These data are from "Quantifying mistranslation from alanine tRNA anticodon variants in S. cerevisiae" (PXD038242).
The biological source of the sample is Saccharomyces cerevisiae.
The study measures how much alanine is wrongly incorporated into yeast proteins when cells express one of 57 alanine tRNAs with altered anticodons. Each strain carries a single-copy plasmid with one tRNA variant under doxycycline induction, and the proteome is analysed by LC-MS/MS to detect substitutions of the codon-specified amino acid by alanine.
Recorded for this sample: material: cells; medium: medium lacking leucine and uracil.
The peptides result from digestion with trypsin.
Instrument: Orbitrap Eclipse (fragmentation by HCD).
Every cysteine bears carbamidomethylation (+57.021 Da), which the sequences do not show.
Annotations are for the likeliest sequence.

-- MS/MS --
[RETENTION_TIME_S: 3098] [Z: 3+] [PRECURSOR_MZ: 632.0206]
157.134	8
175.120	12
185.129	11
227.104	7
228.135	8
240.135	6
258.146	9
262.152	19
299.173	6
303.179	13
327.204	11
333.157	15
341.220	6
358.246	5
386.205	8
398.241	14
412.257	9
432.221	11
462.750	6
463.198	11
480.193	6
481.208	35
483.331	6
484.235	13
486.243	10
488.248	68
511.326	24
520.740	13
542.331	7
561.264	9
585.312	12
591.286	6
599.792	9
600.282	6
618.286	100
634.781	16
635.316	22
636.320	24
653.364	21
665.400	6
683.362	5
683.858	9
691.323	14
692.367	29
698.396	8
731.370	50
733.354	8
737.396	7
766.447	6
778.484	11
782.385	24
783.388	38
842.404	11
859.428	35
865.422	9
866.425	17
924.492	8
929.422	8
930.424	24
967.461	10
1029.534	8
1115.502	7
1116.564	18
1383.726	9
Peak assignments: 175.120: y(1) +R, 303.179: y(2) +Q, 432.221: y(3) +E, 561.264: y(4) +E, 618.286: y(5) +G, 731.370: y(6) +I, 859.428: y(7) +Q, 1029.534: y(8) +K(+42.01), 1116.564: y(9) +S, 1383.726: y(12) +PGI, 692.367: y(12)^2, 185.129: b(2) +IA, 341.220: b(4) +VG, 511.326: b(5) +K(+42.01), 665.400: b(7) +PG, 778.484: b(8) +I, 842.404: y(7)-NH3, 683.362: y(12)-H2O^2, 683.858: y(12)-NH3^2, 157.134: a(2), 483.331: a(5), 228.135: internal GK(+42.01), 240.135: internal SK(+42.01)-H2O, 258.146: internal SK(+42.01), 299.173: internal K(+42.01)Q, 327.204: internal VGK(+42.01), 386.205: internal SK(+42.01)Q, 398.241: internal AVGK(+42.01), 412.257: internal K(+42.01)QI, 653.364: internal PGISK(+42.01)Q
Match: IAVGK(+42.01)PGISK(+42.01)QIGEEQR
Posterior probability: 0.90
Modifications: acetylation on K5 and acetylation on K10 | Calculated mass: 1893.0320 Da | Mass error: +4.2 ppm | Matched intensity: 49% | Taxon: Saccharomyces cerevisiae | Neutral mass: 1893.040 Da | Order not shown by the fragments: I1-A2, V3-G4, P6-G7